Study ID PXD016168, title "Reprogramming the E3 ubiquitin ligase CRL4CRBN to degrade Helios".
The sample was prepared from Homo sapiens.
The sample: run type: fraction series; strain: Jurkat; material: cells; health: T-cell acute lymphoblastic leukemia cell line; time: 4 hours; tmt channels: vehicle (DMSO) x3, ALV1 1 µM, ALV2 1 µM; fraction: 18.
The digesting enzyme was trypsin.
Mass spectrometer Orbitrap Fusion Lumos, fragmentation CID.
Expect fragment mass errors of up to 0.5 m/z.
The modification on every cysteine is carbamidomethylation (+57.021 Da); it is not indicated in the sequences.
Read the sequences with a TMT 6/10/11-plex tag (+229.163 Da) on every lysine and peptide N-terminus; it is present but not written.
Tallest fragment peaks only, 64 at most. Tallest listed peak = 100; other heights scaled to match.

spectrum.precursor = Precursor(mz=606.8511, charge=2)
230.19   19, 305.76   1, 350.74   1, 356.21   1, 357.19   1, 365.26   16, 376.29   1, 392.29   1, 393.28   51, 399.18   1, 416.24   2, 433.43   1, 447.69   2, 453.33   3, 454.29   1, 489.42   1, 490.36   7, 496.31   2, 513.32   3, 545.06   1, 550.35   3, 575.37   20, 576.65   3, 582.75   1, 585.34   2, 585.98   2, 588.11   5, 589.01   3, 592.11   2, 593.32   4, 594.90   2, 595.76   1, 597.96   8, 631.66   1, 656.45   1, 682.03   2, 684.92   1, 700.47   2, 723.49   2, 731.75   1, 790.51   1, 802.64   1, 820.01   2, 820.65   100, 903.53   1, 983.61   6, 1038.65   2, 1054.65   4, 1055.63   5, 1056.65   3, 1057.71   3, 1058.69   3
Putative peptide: YPLPPPSGR (near certain)
Mass error: +0.9 ppm; Source protein: 5'-3' exoribonuclease 2 (XRN2, Q9H0D6); Location: 938-946
Peak labels:
230.19   19 = unknown, 305.76   1 = unknown, 350.74   1 = unknown, 356.21   1 = unknown, 357.19   1 = unknown, 365.26   16 = a(1), 376.29   1 = unknown, 392.29   1 = unknown, 393.28   51 = b(1), 399.18   1 = unknown, 416.24   2 = y(4), 433.43   1 = unknown, 447.69   2 = unknown, 453.33   3 = unknown, 454.29   1 = unknown, 489.42   1 = unknown, 490.36   7 = b(2), 496.31   2 = unknown, 513.32   3 = y(5), 545.06   1 = unknown, 550.35   3 = unknown, 575.37   20 = a(3), 576.65   3 = unknown, 582.75   1 = unknown, 585.34   2 = b(3)-H2O, 585.98   2 = unknown, 588.11   5 = unknown, 589.01   3 = unknown, 592.11   2 = unknown, 593.32   4 = y(6)-NH3, 594.90   2 = unknown, 595.76   1 = unknown, 597.96   8 = p-H2O++, 631.66   1 = unknown, 656.45   1 = unknown, 682.03   2 = unknown, 684.92   1 = unknown, 700.47   2 = b(4), 723.49   2 = y(7), 731.75   1 = unknown, 790.51   1 = unknown, 802.64   1 = unknown, 820.01   2 = unknown, 820.65   100 = y(8), 903.53   1 = unknown, 983.61   6 = unknown, 1038.65   2 = b(8), 1054.65   4 = unknown, 1055.63   5 = unknown, 1056.65   3 = unknown, 1057.71   3 = unknown, 1058.69   3 = unknown